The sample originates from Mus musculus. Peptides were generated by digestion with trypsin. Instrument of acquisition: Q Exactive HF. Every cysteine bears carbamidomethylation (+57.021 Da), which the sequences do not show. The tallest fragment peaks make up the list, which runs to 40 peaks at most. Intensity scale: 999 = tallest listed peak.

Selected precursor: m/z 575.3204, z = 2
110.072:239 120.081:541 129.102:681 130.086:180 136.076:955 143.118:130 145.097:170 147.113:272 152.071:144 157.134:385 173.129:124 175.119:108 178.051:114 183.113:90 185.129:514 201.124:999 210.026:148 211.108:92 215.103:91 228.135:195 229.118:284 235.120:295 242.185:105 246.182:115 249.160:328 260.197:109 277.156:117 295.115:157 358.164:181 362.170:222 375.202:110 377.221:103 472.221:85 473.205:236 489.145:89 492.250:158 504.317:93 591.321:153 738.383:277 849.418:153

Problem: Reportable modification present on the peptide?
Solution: No, none.

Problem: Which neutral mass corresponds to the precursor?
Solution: First m/z − 1.00728, then × 2: 1148.626 Da.

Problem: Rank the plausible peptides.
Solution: IAVQFVDMVK
P(correct): 0.99

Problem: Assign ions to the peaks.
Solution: 120.08 -> F immonium; 129.10 -> y1-H2O; 130.09 -> y1-NH3; 147.11 -> y1; 157.13 -> a2; 185.13 -> b2; 246.18 -> y2; 362.17 -> FVD internal; 375.20 -> VQF internal; 377.22 -> y3; 492.25 -> y4; 591.32 -> y5; 738.38 -> y6; 849.42 -> y7-NH3

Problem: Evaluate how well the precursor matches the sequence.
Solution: The theoretical value, m/z 575.3205, yields a relative error of -0.1 ppm.

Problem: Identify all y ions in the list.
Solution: y1, y2, y3, y4, y5 and y6.